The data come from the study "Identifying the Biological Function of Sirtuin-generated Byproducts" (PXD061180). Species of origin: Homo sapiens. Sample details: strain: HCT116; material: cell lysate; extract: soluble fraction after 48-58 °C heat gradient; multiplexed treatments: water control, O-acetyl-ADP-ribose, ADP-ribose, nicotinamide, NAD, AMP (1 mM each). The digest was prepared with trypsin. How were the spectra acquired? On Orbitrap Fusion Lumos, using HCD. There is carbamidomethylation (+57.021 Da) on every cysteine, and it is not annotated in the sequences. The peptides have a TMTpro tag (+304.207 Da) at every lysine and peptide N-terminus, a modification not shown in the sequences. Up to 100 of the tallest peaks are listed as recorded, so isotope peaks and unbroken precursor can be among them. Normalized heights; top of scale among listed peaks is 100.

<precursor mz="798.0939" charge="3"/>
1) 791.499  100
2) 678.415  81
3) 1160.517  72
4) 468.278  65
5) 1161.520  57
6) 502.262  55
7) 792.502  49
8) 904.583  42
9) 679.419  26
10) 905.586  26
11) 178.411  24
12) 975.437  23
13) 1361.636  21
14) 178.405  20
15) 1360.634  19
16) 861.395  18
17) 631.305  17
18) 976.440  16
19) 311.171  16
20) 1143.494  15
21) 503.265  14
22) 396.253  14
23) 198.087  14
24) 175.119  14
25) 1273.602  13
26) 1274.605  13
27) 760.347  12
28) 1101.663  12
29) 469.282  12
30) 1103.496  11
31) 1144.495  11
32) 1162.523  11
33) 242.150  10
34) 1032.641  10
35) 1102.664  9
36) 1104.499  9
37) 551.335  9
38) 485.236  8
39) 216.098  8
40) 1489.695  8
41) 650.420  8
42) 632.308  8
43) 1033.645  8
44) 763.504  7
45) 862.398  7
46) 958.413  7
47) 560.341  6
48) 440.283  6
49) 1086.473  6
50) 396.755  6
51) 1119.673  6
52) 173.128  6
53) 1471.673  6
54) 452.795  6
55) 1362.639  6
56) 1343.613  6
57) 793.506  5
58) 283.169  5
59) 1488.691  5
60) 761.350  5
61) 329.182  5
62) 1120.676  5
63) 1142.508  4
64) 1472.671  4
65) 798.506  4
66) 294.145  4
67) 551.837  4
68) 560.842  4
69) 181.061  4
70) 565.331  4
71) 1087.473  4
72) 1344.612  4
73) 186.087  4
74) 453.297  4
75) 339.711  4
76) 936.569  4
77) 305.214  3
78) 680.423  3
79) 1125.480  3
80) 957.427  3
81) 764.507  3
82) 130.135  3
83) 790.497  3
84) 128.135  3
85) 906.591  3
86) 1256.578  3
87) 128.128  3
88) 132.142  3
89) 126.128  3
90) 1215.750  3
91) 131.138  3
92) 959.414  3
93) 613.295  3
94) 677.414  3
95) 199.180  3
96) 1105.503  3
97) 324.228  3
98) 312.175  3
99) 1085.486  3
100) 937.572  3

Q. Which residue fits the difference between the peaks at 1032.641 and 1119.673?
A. The residue mass of serine (S) is 87.032, which matches the gap of 87.032.

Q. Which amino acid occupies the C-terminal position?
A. It is arginine (R).

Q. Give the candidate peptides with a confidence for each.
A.
- YPLLLQSIGQNTEEPTER, secure, 99%

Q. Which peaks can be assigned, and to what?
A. 126.128 = reporter ion | 128.128 = reporter ion | 128.135 = reporter ion | 130.135 = reporter ion | 131.138 = reporter ion | 132.142 = reporter ion | 175.119 = y1 | 186.087 = internal GQ | 198.087 = internal QS-H2O | 216.098 = internal QS | 242.150 = internal LQ | 305.214 = whole tag | 311.171 = internal LQS-H2O | 312.175 = internal LQS-H2O 13C | 324.228 = internal PLL | 329.182 = internal LQS | 440.283 = a1 | 468.278 = b1 | 469.282 = b1 13C | 485.236 = y4-NH3 | 502.262 = y4 | 503.265 = y4 13C | 565.331 = b2 | 613.295 = y5-H2O | 631.305 = y5 | 632.308 = y5 13C | 650.420 = a3 | 678.415 = b3 | 679.419 = b3 13C | 680.423 = b3 13C2 | 760.347 = y6 | 761.350 = y6 13C | 763.504 = a4 | 764.507 = a4 13C | 791.499 = b4 | 792.502 = b4 13C | 793.506 = b4 13C2 | 861.395 = y7 | 862.398 = y7 13C | 904.583 = b5 | 905.586 = b5 13C | 906.591 = b5 13C2 | 957.427 = y8-H2O | 958.413 = y8-NH3 | 959.414 = y8-NH3 13C | 975.437 = y8 | 976.440 = y8 13C | 1032.641 = b6 | 1033.645 = b6 13C | 1085.486 = y9-H2O | 1086.473 = y9-NH3 | 1087.473 = y9-NH3 13C | 1101.663 = b7-H2O | 1102.664 = b7-H2O 13C | 1103.496 = y9 | 1104.499 = y9 13C | 1105.503 = y9 13C2 | 1119.673 = b7 | 1120.676 = b7 13C | 1142.508 = y10-H2O | 1143.494 = y10-NH3 | 1144.495 = y10-NH3 13C | 1160.517 = y10 | 1161.520 = y10 13C | 1162.523 = y10 13C2 | 1256.578 = y11-NH3 | 1273.602 = y11 | 1274.605 = y11 13C | 1343.613 = y12-NH3 | 1344.612 = y12-NH3 13C | 1360.634 = y12 | 1361.636 = y12 13C | 1362.639 = y12 13C2 | 1471.673 = y13-NH3 | 1472.671 = y13-NH3 13C | 1488.691 = y13 | 1489.695 = y13 13C

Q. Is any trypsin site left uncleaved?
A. It has none.

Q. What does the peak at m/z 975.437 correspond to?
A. m/z 975.437 represents y8, namely the last 8 residues (NTEEPTER), charge 1+.